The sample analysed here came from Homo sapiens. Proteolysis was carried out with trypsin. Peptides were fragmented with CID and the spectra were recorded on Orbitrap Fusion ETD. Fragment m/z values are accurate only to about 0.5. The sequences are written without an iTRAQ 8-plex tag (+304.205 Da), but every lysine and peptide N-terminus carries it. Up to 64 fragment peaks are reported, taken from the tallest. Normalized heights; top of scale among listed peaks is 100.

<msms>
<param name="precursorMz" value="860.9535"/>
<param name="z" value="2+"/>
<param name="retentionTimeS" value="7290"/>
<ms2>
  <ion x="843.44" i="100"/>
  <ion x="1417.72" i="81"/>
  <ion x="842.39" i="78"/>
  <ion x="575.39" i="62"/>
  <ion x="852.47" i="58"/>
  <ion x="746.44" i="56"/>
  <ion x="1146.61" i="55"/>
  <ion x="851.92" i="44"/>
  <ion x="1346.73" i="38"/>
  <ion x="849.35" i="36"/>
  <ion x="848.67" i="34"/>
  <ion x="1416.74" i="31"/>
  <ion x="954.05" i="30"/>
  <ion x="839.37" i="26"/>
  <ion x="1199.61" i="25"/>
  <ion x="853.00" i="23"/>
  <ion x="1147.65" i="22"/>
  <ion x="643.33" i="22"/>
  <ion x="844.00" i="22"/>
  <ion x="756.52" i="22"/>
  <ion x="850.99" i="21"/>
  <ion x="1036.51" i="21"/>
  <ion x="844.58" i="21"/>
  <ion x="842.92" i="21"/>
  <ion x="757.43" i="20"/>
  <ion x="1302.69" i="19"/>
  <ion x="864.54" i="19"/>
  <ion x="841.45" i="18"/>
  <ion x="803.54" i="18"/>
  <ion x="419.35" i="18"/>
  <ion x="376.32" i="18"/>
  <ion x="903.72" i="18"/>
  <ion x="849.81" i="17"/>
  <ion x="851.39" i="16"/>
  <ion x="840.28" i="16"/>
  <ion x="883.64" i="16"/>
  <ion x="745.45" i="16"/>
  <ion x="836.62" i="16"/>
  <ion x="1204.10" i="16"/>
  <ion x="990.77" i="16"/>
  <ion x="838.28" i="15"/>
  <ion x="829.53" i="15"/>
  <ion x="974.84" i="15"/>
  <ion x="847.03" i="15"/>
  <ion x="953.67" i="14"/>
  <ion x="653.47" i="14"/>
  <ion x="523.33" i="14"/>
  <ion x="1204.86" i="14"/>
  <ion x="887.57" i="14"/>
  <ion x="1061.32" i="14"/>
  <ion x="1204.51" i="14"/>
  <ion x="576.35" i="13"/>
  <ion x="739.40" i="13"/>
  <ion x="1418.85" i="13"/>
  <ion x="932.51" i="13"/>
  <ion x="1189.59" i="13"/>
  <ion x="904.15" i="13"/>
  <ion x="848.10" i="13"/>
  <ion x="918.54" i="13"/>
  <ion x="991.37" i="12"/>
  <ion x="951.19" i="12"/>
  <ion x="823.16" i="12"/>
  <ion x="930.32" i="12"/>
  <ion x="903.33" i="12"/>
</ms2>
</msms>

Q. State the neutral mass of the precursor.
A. In daltons, 1719.892, from (m/z − 1.00728) × 2.

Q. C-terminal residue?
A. R = arginine.

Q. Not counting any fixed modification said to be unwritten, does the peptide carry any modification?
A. Nope.

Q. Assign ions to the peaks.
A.
| m/z | ion |
|---|---|
| 575.39 | y5 |
| 803.54 | y7 |
| 932.51 | y8 |
| 1061.32 | y9 |
| 1189.59 | y10 |
| 1302.69 | y11 |
| 419.35 | b1 |
| 918.54 | b5 |
| 1146.61 | b7 |
| 643.33 | b3-NH3 |
| 1199.61 | b8-H2O |
| 851.92 | prec-H2O(2+) |
| 576.35 | y5 iso1 |
| 1147.65 | b7 iso1 |

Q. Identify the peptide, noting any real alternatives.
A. NLQEEIDALESR
ID confidence: 99%